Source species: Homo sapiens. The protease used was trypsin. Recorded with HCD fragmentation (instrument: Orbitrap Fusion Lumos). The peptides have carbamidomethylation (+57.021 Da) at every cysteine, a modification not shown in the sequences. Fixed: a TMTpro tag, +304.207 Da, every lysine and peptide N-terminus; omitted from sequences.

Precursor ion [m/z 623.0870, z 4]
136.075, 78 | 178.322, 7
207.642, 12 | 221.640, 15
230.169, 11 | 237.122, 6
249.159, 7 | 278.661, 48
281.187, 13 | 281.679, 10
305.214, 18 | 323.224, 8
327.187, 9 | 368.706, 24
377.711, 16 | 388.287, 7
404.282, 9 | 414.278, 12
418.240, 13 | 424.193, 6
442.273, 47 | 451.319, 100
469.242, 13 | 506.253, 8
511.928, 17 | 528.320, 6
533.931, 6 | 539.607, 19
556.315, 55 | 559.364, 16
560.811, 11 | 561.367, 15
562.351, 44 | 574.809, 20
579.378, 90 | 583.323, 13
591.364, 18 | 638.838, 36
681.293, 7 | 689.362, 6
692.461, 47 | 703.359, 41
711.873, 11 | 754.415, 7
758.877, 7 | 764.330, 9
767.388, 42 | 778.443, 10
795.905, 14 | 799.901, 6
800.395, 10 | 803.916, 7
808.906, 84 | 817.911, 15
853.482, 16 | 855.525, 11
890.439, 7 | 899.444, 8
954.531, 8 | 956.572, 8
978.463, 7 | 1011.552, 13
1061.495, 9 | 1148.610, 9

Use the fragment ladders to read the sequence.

The precursor ion (m/z 623.0870, charge 4+) has a neutral mass of 2488.319 Da.

y series from the C-terminal end, starting value H2O + H+ (19.018):
y1 451.319: +432.301 = K(+304.21)
y2 579.378: +128.059 = Q
y3 692.461: +113.083 = L/I
y4 855.525: +163.064 = Y
y5 956.572: +101.047 = T
Step from the final y ion to the whole peptide (MH+): 1532.75 = a gap (residues unknown)

The b series is read from the N-terminus and starts from a proton (1.007):
b1 442.273: +441.266 = H with the terminal +304.21
b2 556.315: +114.042 = N
b4 754.415: +198.100 = a gap consistent with P + T
b5 853.482: +99.067 = V
b6 954.531: +101.049 = T
b7 1011.552: +57.021 = G
b8 1148.610: +137.058 = H

Joining the ladders at b 1148.610 and y 956.572: 385.15 = a gap (residues unknown)

Combined: HN[gap 198.100]VTGH[gap 385.15]TYLQK. These steps give only the mass of each gap. Read L as L or I.

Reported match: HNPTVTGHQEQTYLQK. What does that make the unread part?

198.100 Da is PT, whose residues add up to 198.100.
385.15 Da is QEQ, whose residues add up to 385.160.
The whole peptide comes to 2488.332 Da, against 2488.319 measured.

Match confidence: confident
Annotated peaks:
451.319  y1
579.378  y2
692.461  y3
855.525  y4
956.572  y5
442.273  b1
221.640  b1(2+)
556.315  b2
278.661  b2(2+)
327.187  b3(2+)
754.415  b4
377.711  b4(2+)
853.482  b5
954.531  b6
1011.552  b7
1148.610  b8
574.809  b8(2+)
638.838  b9(2+)
703.359  b10(2+)
469.242  b10(3+)
767.388  b11(2+)
511.928  b11(3+)
817.911  b12(2+)
899.444  b13(2+)
561.367  y2-H2O
562.351  y2-NH3
281.679  y2-NH3(2+)
368.706  b4-H2O(2+)
418.240  b5-H2O(2+)
758.877  b11-NH3(2+)
808.906  b12-H2O(2+)
890.439  b13-H2O(2+)
414.278  a1
528.320  a2
424.193  int. TGHQ
136.075  imm. Y
305.214  cleaved tag